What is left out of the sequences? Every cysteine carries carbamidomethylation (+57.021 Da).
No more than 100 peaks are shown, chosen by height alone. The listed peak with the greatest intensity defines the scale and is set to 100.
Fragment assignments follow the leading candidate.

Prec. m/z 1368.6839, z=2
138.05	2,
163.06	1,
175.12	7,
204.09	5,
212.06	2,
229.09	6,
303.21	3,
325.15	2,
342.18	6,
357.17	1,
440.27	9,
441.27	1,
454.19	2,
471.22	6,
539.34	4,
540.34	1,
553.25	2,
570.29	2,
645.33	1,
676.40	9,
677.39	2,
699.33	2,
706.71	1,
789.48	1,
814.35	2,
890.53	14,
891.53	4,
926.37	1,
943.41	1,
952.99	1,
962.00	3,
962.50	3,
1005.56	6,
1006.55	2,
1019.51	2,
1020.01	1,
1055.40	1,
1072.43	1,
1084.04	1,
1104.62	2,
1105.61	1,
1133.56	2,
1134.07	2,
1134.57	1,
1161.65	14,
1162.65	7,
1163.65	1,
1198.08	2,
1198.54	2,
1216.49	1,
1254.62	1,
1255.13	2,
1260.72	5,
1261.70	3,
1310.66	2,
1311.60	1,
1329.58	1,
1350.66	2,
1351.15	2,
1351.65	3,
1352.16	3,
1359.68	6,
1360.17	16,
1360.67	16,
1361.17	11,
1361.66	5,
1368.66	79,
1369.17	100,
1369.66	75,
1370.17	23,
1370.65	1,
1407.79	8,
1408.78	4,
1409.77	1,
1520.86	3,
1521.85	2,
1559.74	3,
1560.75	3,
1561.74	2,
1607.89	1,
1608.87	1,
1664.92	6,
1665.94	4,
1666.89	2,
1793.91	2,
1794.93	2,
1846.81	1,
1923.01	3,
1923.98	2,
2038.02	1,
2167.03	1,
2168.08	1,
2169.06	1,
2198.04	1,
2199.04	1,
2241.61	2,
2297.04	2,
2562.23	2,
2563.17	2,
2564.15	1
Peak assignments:
175.12,y1 +R
303.21,y2 +K
440.27,y3 +H
539.34,y4 +V
676.40,y5 +H
789.48,y6 +I
890.53,y7 +T
1005.56,y8 +D
1104.62,y9 +V
1161.65,y10 +G
1260.72,y11 +V
1407.79,y12 +F
1520.86,y13 +L
1607.89,y14 +S
1664.92,y15 +G
1923.01,y17 +EE
962.00,y17 2+
2038.02,y18 +D
1019.51,y18 2+
2167.03,y19 +E
1084.04,y19 2+
1133.56,y20 2+ +V
1198.08,y21 2+ +E
1254.62,y22 2+ +L
229.09,b2 +NN
342.18,b3 +L
471.22,b4 +E
570.29,b5 +V
699.33,b6 +E
814.35,b7 +D
943.41,b8 +E
1072.43,b9 +E
1216.49,b11 +GS
1329.58,b12 +L
1846.81,b17
2198.04,b20 +TIH
2297.04,b21 +V
2562.23,b23 +HK
952.99,y17-H2O 2+
212.06,b2-NH3
325.15,b3-NH3
454.19,b4-NH3
553.25,b5-NH3
926.37,b8-NH3
1055.40,b9-NH3
1359.68,precursor-H2O 2+
1360.17,precursor-NH3 2+
357.17,internal-NLE
441.27,y3 iso1
891.53,y7 iso1
962.50,y17 2+ iso1
1020.01,y18 2+ iso1
1134.07,y20 2+ iso1
1134.57,y20 2+ iso2
1162.65,y10 iso1
1163.65,y10 iso2
1255.13,y22 2+ iso1
1360.67,precursor-NH3 2+ iso1
1361.17,precursor-NH3 2+ iso2
1361.66,precursor-NH3 2+ iso3
1408.78,y12 iso1
2199.04,b20 iso1
Top hit: NNLEVEDEEGSLFVGVDTIHVHKR
Probability correct: 0.99
Explained intensity: 40% | Cleavages seen: 22 of 23 | Protein: Chymotrypsin-C (CTRC, Q99895) | Residues: 89-112 | Protein's organism: Homo sapiens | Neutral mass: 2735.353 Da | Order taken from the database: none

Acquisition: The sample was taken from Homo sapiens. Digestion of the proteins employed trypsin. Fragmentation was done with HCD.